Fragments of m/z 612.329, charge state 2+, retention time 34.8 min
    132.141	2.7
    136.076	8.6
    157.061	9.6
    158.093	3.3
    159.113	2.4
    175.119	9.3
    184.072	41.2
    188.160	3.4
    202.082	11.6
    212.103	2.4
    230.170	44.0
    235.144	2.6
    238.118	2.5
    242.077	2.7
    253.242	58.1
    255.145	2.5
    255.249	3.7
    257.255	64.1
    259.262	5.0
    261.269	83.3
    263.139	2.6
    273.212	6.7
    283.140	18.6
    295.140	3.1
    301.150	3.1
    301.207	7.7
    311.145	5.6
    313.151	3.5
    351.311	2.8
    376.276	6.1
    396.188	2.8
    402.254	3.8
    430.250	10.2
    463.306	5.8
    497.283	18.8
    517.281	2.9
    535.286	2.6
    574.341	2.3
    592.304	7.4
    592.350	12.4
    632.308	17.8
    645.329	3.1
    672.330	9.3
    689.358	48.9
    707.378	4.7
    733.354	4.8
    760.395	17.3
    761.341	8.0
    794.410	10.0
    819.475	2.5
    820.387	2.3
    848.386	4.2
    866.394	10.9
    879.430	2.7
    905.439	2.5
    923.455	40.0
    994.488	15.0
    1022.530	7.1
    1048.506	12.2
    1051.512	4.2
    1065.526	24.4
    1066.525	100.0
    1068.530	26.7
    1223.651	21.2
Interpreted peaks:
- intact tag, 230.170
- a1, 273.212
- b1, 301.207
- y1, 376.276
- a2, 402.254
- b2, 430.250
- y2, 463.306
- b3, 517.281
- y3-H2O, 574.341
- y3, 592.350
- b4, 632.308
- y4, 707.378
- y5, 794.410
- a6, 820.387
- b6, 848.386
- y6-H2O, 905.439
- y6, 923.455
- precursor, 1223.651
Leading candidate: [TMT6plex]-AESDESK[TMT6plex] (confidence 99%)
Mods: a TMT 6/10/11-plex tag on the N-terminus and a TMT 6/10/11-plex tag on K7 | Elemental formula: C45[13C]8H88N10[15N]2O20 | Calculated monoisotopic mass: 1222.6447 Da | Bond coverage: 6 of 6 | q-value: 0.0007 | Neutral mass: 1222.643 Da | Order taken from the database: none

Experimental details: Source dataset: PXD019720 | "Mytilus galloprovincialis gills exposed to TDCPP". Sample from Mytilus galloprovincialis. Sample conditions: run type: fraction series; material: gills; mixed conditions: control, solvent control (acetone) and TDCPP 10 µg/L at 7 and 28 days; extract: high pH reversed-phase peptide fraction; fraction: fraction 1. The digesting enzyme was trypsin. These spectra were measured on LTQ Orbitrap Elite.